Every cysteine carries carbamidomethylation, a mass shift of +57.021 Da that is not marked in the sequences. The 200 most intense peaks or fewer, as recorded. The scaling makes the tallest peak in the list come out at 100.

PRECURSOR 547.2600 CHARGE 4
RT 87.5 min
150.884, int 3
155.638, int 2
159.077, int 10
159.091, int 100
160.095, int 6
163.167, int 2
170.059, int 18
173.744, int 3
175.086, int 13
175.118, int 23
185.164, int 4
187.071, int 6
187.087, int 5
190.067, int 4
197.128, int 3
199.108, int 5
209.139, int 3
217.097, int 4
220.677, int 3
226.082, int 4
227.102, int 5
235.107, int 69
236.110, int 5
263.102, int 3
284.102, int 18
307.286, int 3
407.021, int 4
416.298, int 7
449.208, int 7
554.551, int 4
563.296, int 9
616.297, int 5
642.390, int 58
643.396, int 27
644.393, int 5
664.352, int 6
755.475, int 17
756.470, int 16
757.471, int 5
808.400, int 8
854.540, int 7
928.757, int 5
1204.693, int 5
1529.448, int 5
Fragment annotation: 175.118 (y_1); 416.298 (y_3); 642.390 (y_5); 755.475 (y_6); 854.540 (y_7); 263.102 (b_2); 235.107 (a_2); 199.108 (int. PE-CO); 227.102 (int. PE); 159.091 (imm. W); 160.095 (imm. W isotope); 236.110 (a_2 isotope); 643.396 (y_5 isotope)
Proposed peptide: DFWN(deam)QCMPDHVIPEIKR
Confidence: 55%
Next best: DFWNQ(deam)CMPDHVIPEIKR 30%
Taxon: Homo sapiens

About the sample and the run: Biological source: Homo sapiens. The sample: material: cultured cells; fraction: HILIC fraction 11. Enzyme used for proteolysis: trypsin. The spectra were recorded with HCD fragmentation.